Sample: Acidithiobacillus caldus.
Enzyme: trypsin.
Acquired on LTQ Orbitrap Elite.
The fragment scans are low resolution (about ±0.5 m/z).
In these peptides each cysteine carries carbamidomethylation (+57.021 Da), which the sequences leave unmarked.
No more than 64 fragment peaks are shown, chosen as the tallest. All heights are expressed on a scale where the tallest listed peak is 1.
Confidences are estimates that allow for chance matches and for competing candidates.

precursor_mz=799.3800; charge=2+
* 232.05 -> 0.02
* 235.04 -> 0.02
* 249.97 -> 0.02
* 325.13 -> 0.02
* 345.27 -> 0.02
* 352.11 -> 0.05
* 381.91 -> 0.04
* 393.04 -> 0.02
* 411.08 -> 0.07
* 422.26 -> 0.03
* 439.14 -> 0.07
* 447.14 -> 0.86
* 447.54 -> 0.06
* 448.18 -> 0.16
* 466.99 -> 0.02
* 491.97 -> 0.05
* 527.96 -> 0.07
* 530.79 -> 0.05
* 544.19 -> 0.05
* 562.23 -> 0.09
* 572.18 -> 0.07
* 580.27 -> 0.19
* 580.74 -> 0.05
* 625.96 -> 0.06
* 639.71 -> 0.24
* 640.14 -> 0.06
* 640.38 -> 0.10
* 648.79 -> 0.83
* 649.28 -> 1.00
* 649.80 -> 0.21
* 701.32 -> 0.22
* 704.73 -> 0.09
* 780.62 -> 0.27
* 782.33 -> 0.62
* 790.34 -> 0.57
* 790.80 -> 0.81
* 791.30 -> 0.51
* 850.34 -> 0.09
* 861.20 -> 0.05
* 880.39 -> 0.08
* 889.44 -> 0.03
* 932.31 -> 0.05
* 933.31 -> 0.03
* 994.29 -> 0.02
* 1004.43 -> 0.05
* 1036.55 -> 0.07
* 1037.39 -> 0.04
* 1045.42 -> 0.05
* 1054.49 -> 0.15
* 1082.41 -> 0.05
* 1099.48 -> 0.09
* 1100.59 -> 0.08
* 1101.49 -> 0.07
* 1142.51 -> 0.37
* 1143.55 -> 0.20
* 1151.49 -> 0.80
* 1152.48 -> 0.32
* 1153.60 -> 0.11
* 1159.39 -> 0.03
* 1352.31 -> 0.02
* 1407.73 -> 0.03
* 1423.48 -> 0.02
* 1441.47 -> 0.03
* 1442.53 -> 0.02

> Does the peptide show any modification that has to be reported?
Modifications to report: none.

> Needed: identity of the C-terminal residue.
The residue is arginine (R).

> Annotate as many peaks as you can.
232.05 -> y2+, 447.14 -> y4+, 562.23 -> y5+, 1159.39 -> y10+, 580.27 -> y10++, 648.79 -> y11++, 439.14 -> b4+, 649.28 -> b6+, 880.39 -> b8+, 1036.55 -> b9+, 1151.49 -> b10+, 544.19 -> y5-H2O+, 701.32 -> y6-NH3+, 932.31 -> y8-NH3+, 1045.42 -> y9-NH3+, 1142.51 -> y10-NH3+, 639.71 -> y11-H2O++, 1407.73 -> y12-H2O+, 411.08 -> a4+, 790.80 -> precursor-H2O++, 933.31 -> y8-NH3+ M+1, 1037.39 -> b9+ M+1, 1143.55 -> y10-NH3+ M+1, 1152.48 -> b10+ M+1

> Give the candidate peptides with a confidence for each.
#1 ATEHPLACRDSQGR	0.99

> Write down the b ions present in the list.
b4, b6, b8, b9 and b10.

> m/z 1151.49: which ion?
Ion b10+ is the peak at m/z 1151.49: the first 10 residues (ATEHPLACRD), charge 1+.

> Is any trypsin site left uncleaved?
Yes; the enzyme missed 1, after R9.